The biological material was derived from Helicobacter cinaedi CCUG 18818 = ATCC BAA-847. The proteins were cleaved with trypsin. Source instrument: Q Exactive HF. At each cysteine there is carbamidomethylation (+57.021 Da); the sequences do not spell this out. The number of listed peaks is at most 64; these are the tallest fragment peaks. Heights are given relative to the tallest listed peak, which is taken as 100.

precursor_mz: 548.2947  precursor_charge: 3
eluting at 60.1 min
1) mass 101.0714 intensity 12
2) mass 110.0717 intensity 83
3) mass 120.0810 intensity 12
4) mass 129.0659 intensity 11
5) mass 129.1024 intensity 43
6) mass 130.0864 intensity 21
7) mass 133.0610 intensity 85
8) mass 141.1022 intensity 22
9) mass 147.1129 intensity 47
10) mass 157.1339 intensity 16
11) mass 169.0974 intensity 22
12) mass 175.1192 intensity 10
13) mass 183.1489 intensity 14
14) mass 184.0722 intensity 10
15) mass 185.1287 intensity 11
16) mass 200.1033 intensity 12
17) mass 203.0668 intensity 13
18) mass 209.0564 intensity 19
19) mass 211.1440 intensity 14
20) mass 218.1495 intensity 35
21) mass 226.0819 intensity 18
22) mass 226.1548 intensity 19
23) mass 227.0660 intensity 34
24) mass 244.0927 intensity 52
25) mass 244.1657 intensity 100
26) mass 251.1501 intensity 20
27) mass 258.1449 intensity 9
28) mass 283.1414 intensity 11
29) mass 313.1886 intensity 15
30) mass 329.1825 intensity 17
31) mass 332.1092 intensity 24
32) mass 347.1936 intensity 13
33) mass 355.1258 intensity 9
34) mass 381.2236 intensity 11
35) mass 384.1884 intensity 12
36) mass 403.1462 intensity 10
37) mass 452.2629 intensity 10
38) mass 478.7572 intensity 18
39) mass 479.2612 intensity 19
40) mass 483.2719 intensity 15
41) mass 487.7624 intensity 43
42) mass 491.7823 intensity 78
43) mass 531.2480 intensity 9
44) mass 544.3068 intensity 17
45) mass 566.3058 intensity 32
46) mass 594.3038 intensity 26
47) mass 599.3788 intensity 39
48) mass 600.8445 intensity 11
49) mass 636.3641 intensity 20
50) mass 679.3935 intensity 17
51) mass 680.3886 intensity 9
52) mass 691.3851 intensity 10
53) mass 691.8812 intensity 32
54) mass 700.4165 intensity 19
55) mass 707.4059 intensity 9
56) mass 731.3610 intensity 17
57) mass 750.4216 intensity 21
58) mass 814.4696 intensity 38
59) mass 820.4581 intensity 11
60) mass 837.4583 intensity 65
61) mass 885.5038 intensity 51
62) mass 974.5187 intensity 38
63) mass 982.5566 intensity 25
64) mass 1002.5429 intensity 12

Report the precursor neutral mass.
1641.862 Da, where the mass equals 3 times (m/z − 1.00728).

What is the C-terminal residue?
Lysine (K)

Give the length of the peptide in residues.
Residue count: 15.

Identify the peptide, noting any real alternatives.
DQQALLHSALNAHPK
Reliability: 99%

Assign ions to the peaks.
101.0714  imm Q
110.0717  imm H
129.1024  y1-H2O
130.0864  y1-NH3
147.1129  y1
157.1339  internal AL-CO
185.1287  internal AL
200.1033  internal QA
226.0819  b2-H2O
226.1548  y2-H2O
227.0660  b2-NH3
244.0927  b2
244.1657  y2
251.1501  internal LH
313.1886  internal QAL
355.1258  b3-NH3
381.2236  y3
452.2629  y4
478.7572  y9-H2O(2+)
479.2612  y9-H2O(2+) 13C
487.7624  y9(2+)
544.3068  y10(2+)
566.3058  y5
600.8445  y11(2+)
636.3641  y12(2+)
679.3935  y6
691.3851  y13-H2O(2+)
691.8812  y13-NH3(2+)
750.4216  y7
837.4583  y8
974.5187  y9
Probably co-isolated: IPANTPILEK, 2+, precursor 548.32. Ions: b2 211.1440, y5 599.3788, b7 707.4059, y7 814.4696, y8 885.5038, y9 982.5566